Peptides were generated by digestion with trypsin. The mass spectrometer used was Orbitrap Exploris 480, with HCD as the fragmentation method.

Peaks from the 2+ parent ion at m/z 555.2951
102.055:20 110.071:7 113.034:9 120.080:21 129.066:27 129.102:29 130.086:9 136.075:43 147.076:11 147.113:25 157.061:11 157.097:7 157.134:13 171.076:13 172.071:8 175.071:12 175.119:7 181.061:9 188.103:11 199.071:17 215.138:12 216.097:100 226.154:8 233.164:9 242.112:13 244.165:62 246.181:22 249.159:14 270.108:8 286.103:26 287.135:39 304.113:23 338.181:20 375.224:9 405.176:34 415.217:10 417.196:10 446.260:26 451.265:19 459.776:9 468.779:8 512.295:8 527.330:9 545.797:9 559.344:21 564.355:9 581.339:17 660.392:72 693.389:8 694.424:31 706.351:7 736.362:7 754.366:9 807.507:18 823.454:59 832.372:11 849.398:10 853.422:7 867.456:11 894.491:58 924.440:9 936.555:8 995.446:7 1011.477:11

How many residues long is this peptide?
Peptide length = 10 residues.

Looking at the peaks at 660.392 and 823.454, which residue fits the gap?
With a residue mass of 163.063, tyrosine (Y) matches the gap of 163.062.

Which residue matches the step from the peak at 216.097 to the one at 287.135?
Taking the difference yields 71.038, in agreement with alanine (A), residue mass 71.037.

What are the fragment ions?
147.113 [y1], 246.181 [y2], 375.224 [y3], 446.260 [y4], 559.344 [y5], 660.392 [y6], 823.454 [y7], 894.491 [y8], 216.097 [b2], 287.135 [b3], 129.102 [y1-H2O], 130.086 [y1-NH3], 199.071 [b2-NH3], 270.108 [b3-NH3], 188.103 [a2], 215.138 [TI internal], 415.217 [TIAE internal], 102.055 [imm. E], 136.075 [imm. Y]

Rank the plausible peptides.
  TNAYTIAEVK - very high, 99%
Apparently also in the isolation window: SSEILSHIPK, 2+, precursor 555.81. Ions: 175.071 [b2], 244.165 [y2], 304.113 [b3], 417.196 [b4], 581.339 [y5], 694.424 [y6], 807.507 [y7], 867.456 [b8], 936.555 [y8]